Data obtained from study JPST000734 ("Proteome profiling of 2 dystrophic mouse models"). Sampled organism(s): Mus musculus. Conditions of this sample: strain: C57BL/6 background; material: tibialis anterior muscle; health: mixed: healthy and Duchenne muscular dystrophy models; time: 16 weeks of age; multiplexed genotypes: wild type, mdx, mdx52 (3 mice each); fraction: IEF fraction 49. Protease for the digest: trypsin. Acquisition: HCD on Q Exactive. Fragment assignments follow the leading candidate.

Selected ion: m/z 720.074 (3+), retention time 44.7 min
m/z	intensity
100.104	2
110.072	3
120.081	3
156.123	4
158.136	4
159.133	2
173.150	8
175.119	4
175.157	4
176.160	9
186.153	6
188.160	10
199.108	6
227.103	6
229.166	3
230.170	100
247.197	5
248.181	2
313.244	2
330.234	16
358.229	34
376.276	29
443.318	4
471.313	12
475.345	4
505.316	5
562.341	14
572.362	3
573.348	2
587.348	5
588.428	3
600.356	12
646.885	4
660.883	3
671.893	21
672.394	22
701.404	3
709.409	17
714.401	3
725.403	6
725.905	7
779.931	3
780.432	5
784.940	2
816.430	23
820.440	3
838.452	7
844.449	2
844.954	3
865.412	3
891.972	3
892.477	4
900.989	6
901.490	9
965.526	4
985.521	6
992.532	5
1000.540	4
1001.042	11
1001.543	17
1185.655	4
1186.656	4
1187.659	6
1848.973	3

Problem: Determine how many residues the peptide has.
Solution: Length: 12 residues.

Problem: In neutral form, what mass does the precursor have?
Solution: 2157.200 Da, calculated as (m/z − 1.00728) × 3.

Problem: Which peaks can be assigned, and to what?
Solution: 376.276 is y1 | 505.316 is y2 | 562.341 is y3 | 709.409 is y4 | 838.452 is y5 | 985.521 is y6 | 671.893 is y7++ | 779.931 is y9++ | 844.449 is y10++ | 900.989 is y11++ | 358.229 is b1 | 471.313 is b2 | 600.356 is b3 | 701.404 is b4 | 816.430 is b5 | 587.348 is b6++ | 660.883 is b7++ | 725.403 is b8++ | 891.972 is b11++ | 820.440 is y5-H2O | 892.477 is y11-NH3++ | 330.234 is a1 | 443.318 is a2 | 572.362 is a3 | 714.401 is precursor-NH3+++ | 120.081 is imm(F) | 230.170 is intact tag | 672.394 is y7++ iso1 | 725.905 is b8++ iso1 | 780.432 is y9++ iso1 | 844.954 is y10++ iso1 | 901.490 is y11++ iso1

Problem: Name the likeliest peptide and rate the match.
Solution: (tmt)-QLETDK(tmt)FEFGEK(tmt) (very strong, 99%)

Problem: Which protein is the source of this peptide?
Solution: Troponin T, fast skeletal muscle (Tnnt3, Q9QZ47), residues 223 to 234.

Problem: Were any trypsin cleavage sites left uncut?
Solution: No cut occurred after K6, so the count is 1.

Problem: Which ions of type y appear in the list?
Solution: y1, y2, y3, y4, y5, y6, y7, y9, y10 and y11.